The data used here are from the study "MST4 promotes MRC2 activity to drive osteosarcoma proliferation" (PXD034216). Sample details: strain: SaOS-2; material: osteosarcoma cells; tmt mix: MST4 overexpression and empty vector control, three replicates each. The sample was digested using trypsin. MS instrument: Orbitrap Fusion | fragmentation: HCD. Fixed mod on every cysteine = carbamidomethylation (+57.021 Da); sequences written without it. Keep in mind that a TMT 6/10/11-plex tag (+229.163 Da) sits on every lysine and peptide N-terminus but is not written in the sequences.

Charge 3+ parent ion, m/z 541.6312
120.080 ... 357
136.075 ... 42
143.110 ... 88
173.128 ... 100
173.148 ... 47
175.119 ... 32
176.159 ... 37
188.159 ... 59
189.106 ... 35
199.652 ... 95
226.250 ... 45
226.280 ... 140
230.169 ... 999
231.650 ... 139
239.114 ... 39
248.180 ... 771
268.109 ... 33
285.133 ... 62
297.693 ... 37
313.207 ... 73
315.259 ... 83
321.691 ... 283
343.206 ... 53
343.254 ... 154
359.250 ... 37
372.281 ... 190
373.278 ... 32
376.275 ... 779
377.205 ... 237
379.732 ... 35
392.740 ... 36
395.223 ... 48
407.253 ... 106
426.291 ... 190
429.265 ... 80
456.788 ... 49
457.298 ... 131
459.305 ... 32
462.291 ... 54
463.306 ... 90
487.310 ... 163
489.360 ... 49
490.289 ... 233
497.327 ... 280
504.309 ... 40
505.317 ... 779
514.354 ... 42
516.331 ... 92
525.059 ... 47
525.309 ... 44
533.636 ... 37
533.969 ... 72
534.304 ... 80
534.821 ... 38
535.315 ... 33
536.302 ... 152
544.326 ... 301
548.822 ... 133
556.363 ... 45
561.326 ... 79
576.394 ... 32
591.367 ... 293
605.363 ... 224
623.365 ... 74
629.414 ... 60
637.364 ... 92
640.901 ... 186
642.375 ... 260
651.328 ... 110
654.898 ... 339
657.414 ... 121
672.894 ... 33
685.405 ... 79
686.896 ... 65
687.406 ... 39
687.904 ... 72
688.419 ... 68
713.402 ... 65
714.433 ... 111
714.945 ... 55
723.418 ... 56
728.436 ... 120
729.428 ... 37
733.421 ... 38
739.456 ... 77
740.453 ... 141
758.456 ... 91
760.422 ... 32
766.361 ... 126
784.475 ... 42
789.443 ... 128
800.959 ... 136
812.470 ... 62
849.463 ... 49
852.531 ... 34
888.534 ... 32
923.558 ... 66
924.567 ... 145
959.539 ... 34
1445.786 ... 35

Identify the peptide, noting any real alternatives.
INSITVDN(+0.98)CK
Probability correct: 0.99
Alternative assignments: nothing close

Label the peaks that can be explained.
intact tag (230.17) | y1 (376.28) | b3 (544.33) | b1 (343.25) | y2 (536.30) | b5-H2O (740.45) | b2 (457.30) | y4 (766.36) | b4 (657.41) | y3 (651.33) | a3 (516.33) | b5 (758.46) | a1 (315.26) | a4 (629.41) | y1-NH3 (359.25)

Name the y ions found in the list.
y1, y2, y3 and y4.

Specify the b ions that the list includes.
b1, b2, b3, b4 and b5.

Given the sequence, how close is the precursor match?
The mass error is -2.1 ppm, as the calculated m/z is 541.6323.

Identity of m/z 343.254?
The signal at m/z 343.254 corresponds to b1, namely the first residue (I), charge 1+.